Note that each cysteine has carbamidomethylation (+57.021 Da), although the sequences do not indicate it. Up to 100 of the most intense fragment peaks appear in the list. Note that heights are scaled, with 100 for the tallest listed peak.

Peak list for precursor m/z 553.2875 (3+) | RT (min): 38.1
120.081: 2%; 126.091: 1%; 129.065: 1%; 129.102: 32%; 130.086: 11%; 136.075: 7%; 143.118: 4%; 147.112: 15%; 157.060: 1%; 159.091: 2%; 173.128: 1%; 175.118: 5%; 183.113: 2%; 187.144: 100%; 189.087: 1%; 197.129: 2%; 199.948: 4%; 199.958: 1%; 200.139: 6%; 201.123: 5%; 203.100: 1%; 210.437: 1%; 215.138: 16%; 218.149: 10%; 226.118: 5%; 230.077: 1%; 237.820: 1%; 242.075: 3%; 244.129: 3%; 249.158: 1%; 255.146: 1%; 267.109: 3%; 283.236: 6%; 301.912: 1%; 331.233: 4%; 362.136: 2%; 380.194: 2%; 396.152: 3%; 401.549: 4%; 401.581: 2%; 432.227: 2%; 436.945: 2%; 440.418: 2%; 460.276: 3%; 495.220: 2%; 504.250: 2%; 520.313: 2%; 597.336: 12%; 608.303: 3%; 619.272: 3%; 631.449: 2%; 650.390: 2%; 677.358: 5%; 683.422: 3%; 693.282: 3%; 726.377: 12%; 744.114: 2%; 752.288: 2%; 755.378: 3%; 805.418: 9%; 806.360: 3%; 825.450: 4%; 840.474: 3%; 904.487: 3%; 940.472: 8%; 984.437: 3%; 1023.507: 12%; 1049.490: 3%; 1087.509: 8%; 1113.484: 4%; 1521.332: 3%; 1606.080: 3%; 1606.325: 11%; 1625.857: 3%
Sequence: TILDKM[+15.9949]DVEHEIAK 0.99
PTMs: oxidation on M6; Formula: C71H120N18O25S; Calculated monoisotopic mass: 1656.8393 Da; Error: +0.8 ppm; Matched intensity: 66%; Bond coverage: 11 of 13; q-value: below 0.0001; Source protein: T-complex protein 1 subunit epsilon (G4VF75); Protein positions: 81-94; Precursor neutral mass: 1656.841 Da
Ion assignments:
- y1-H2O, 129.102
- y1-NH3, 130.086
- y1, 147.112
- a2, 187.144
- b2-H2O, 197.129
- y2-H2O, 200.139
- y2-NH3, 201.123
- b2, 215.138
- y2, 218.149
- internal DK, 244.129
- internal EH, 267.109
- y3, 331.233
- internal M[+15.9949]DV, 362.136
- internal HEI, 380.194
- internal EHE, 396.152
- y4, 460.276
- internal VEHE, 495.220
- internal LDKM[+15.9949], 504.250
- y5, 597.336
- y10++, 608.303
- y6, 726.377
- y7, 825.450
- y8, 940.472
- y9-CH4SO, 1023.507
- y9, 1087.509

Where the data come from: Taxonomy: Schistosoma mansoni. Sample conditions: material: esophageal fragment of adult worm; time: adult, 45 days after mouse infection. The digest was prepared with trypsin. Recorded on Q Exactive HF.